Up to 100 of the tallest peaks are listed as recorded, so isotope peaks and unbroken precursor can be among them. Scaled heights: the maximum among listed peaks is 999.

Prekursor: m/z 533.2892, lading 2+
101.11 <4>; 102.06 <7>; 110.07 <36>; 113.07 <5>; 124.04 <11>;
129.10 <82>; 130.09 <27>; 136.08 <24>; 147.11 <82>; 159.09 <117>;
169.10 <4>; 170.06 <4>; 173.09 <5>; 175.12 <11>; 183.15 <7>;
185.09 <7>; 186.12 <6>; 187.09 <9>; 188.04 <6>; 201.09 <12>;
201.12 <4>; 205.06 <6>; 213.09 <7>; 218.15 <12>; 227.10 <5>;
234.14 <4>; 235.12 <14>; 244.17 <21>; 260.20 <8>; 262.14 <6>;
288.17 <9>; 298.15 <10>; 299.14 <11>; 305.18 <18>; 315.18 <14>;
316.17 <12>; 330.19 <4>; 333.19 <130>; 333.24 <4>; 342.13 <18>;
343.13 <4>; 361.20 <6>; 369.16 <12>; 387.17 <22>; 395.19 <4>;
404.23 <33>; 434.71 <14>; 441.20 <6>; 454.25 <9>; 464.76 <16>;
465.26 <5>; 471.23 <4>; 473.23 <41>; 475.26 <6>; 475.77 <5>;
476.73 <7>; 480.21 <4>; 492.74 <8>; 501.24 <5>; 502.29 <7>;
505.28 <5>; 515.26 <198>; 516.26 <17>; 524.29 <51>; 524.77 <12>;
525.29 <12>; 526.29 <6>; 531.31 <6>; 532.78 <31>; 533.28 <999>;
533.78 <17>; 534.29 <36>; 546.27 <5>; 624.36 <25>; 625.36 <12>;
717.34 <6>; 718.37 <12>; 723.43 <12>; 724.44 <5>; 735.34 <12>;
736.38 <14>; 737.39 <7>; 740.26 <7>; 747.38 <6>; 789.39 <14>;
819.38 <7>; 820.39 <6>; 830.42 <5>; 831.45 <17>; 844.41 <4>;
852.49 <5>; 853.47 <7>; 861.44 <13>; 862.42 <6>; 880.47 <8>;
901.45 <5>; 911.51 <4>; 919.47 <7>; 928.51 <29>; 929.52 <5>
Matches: {"HPLTDNGIAK": 0.99}
Modifications: none; Calculated mass: 1064.5615 Da; Backbone bonds with an ion: 6 of 9; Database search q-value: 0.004; Species: Methanococcus maripaludis; Neutral mass: 1064.564 Da; Order not fixed by the main ion series: T4-G7
Explained peaks:
| m/z | ion |
|---|---|
| 101.11 | immonium K |
| 110.07 | immonium H |
| 129.10 | y1-H2O |
| 130.09 | y1-NH3 |
| 147.11 | y1 |
| 201.12 | y2-NH3 |
| 218.15 | y2 |
| 235.12 | b2 |
| 330.19 | b3-H2O |
| 464.76 | y9++ |
| 524.29 | prec-H2O++ |
| 524.77 | prec-NH3++ |
| 546.27 | b5-H2O |
| 717.34 | b7-H2O |
| 718.37 | y7 |
| 735.34 | b7 |
| 830.42 | b8-H2O |
| 831.45 | y8 |
| 901.45 | b9-H2O |
| 919.47 | b9 |
| 928.51 | y9 |
| 929.52 | y9 13C |

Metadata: The study's record names Nitratidesulfovibrio vulgaris str. Hildenborough and Methanococcus maripaludis S2. Experimental condition: treatment: monoculture; material: whole cells; medium: CCMA medium, anaerobic, 37 °C; time: stationary phase. Digestion was done with trypsin. Fragmentation by HCD; spectra measured on Orbitrap Exploris 480.